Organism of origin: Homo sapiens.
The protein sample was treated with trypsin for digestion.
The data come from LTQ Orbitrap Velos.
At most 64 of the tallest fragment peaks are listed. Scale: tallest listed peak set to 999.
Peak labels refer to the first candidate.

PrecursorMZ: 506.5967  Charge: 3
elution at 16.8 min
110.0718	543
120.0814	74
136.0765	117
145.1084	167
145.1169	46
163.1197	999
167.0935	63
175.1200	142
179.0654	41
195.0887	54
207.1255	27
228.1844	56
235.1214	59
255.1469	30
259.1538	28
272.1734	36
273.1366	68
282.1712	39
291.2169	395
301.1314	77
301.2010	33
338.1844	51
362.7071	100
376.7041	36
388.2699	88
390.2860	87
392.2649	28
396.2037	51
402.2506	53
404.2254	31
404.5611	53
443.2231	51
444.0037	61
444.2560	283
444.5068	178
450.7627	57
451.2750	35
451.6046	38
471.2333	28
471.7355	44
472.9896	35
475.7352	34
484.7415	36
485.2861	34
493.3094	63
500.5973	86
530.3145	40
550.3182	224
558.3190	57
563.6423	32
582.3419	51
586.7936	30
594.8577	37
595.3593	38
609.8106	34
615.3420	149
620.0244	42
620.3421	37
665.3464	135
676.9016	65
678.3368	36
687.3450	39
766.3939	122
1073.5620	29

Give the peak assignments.
y1 (291.2169); y2 (390.2860); y3 (550.3182); y4 (665.3464); y5 (766.3939); y8 (1073.5620); b1 (282.1712); b3 (558.3190); b4 (615.3420); b5(2+) (376.7041); b7(2+) (484.7415); y6-H2O(2+) (443.2231); y7-H2O(2+) (471.7355); y9-H2O(2+) (609.8106); b7-H2O(2+) (475.7352); prec-H2O(3+) (500.5973); imm H (110.0718); imm Y (136.0765)

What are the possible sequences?
(+144.10)-HYLGHTDC(+57.02)VK(+144.10) (0.99)

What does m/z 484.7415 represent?
m/z 484.7415 represents b7(2+), namely the first 7 residues (HYLGHTD), charge 2+.

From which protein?
Echinoderm microtubule-associated protein-like 4 (EML4, Q9HC35), residues 304 to 313.

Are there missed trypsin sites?
None present.

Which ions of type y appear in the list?
y1, y2, y3, y4, y5 and y8.